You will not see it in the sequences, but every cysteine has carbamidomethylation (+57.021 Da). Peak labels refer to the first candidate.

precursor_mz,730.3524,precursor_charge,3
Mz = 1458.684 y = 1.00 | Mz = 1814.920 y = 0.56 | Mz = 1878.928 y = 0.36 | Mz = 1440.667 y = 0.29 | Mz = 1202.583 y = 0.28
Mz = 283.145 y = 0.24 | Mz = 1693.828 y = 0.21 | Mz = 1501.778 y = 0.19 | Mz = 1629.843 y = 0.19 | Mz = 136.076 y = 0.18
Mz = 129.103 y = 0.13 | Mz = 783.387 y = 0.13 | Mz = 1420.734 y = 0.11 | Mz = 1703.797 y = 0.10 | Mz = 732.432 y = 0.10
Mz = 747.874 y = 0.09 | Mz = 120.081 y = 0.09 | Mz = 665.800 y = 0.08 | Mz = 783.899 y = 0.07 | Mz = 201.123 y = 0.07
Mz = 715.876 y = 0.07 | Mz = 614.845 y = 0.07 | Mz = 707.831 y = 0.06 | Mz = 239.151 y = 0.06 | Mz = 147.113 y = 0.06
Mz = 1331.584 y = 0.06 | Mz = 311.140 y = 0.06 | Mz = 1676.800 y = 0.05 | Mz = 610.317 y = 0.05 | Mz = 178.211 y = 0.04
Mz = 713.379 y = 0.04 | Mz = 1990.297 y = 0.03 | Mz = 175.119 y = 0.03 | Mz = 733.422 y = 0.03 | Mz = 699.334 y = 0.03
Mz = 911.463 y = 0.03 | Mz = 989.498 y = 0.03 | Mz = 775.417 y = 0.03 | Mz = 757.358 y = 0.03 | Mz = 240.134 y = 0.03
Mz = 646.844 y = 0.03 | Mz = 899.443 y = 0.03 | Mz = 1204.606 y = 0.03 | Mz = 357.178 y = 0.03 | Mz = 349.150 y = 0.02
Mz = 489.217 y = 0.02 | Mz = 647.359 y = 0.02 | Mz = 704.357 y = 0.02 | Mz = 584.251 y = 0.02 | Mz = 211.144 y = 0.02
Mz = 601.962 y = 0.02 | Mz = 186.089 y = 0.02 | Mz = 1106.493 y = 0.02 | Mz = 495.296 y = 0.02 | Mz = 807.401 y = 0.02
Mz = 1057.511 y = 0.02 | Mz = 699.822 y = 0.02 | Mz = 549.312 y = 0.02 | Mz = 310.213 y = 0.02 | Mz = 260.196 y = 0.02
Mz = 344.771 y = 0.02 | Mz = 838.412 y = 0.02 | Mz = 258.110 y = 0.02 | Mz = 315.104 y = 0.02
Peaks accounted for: 175.119 is y1, 549.312 is y4, 775.417 is y6, 646.844 is y10 2+, 704.357 is y11 2+, 747.874 is y12 2+, 783.387 is y13 2+, 1693.828 is y14, 911.463 is y15 2+, 1878.928 is y16, 311.140 is b2, 707.831 is b12 2+, 614.845 is y10-CH4SO 2+, 715.876 is y12-CH4SO 2+, 1501.778 is y13-CH4SO, 1629.843 is y14-CH4SO, 1676.800 is y14-NH3, 838.412 is y14-H2O 2+, 1814.920 is y16-CH4SO, 283.145 is a2, 349.150 is int. YGQ, 357.178 is int. EQV, 120.081 is immonium F, 136.076 is immonium Y
Sequences that fit: {"FYGQQASDTM(+15.99)LRPEQVFR": "high, 99%"}
Formula: C96H145N27O30S
Calculated mass: 2188.0371 Da
Precursor mass error: -0.8 ppm
Share of listed intensity explained: 47%
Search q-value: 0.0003
Organism: Trichoplusia ni
Observed mass: 2188.035 Da
Stretches of unproven order: F1-Y2, T9-R12, P13-E14, Q15-F17

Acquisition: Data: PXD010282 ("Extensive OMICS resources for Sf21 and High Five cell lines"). The study's record names Spodoptera frugiperda and Trichoplusia ni. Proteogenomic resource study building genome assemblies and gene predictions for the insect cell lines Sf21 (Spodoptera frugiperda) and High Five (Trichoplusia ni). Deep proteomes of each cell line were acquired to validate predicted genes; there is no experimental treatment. Experimental condition: strain: High Five; material: cells; extract: tryptic peptides, high pH reversed-phase prefractionated; method: MaxQuant Andromeda peak list, HCD FTMS. Proteins were proteolysed with trypsin. The software merged each recognised isotope cluster into one peak at charge 1.